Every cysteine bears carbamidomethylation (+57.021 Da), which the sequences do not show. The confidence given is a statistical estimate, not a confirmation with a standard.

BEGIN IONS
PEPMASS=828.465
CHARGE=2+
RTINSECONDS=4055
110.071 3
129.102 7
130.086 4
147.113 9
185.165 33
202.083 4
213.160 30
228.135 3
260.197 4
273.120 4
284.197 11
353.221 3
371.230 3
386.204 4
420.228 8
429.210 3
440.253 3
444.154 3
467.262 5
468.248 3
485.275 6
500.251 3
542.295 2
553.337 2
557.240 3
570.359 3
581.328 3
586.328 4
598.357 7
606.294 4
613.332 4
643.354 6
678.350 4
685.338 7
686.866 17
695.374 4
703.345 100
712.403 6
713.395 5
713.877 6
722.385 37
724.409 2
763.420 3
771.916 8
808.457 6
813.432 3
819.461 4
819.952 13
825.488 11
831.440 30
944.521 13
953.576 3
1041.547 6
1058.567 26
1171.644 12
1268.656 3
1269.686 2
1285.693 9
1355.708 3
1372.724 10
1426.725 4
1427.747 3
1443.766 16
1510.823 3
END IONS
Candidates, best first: {"LVASNLNLKPGECLK": "very high"}
Modifications: only the fixed ones
Elemental formula: C72H126N20O22S
Theoretical neutral mass: 1654.9076 Da
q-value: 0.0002
Protein: Galectin-1 (Lgals1, P16045)
Residues: 5-19
Order not shown by the fragments: G11-E12
Ion assignments: 129.10 = y1-H2O; 130.09 = y1-NH3; 147.11 = y1; 185.17 = a2; 202.08 = int SN; 213.16 = b2; 228.14 = int NL; 260.20 = y2; 273.12 = int ASN; 284.20 = b3; 353.22 = b4-H2O; 371.23 = b4; 386.20 = int ASNL; 420.23 = y3; 429.21 = int SNLN; 444.15 = int PGEC; 467.26 = b5-H2O; 468.25 = b5-NH3; 485.28 = b5; 557.24 = int PGECL; 570.36 = a6; 581.33 = b6-NH3; 586.33 = y10^2+; 598.36 = b6; 606.29 = y5; 643.35 = y11^2+; 678.35 = y12-NH3^2+; 685.34 = y6-H2O; 686.87 = y12^2+; 695.37 = b7-NH3; 703.35 = y6; 712.40 = b7; 713.88 = y13-NH3^2+; 722.39 = y13^2+; 771.92 = y14^2+; 808.46 = b8-NH3; 813.43 = y7-H2O; 819.46 = precursor-H2O^2+; 819.95 = precursor-NH3^2+; 825.49 = b8; 831.44 = y7; 944.52 = y8; 953.58 = b9; 1041.55 = y9-NH3; 1058.57 = y9; 1171.64 = y10; 1285.69 = y11; 1355.71 = y12-NH3; 1372.72 = y12; 1426.73 = y13-NH3; 1443.77 = y13

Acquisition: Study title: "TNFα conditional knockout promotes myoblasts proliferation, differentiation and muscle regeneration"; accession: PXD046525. Species: Mus musculus. Conditions of this sample: material: primary myoblasts; genotype: floxed control (Tnf flox); time: 2 days differentiation; extract: cytoplasmic protein fraction. Peptides were produced with trypsin as the protease. Fragment spectra were generated by HCD and measured on Orbitrap Exploris 480.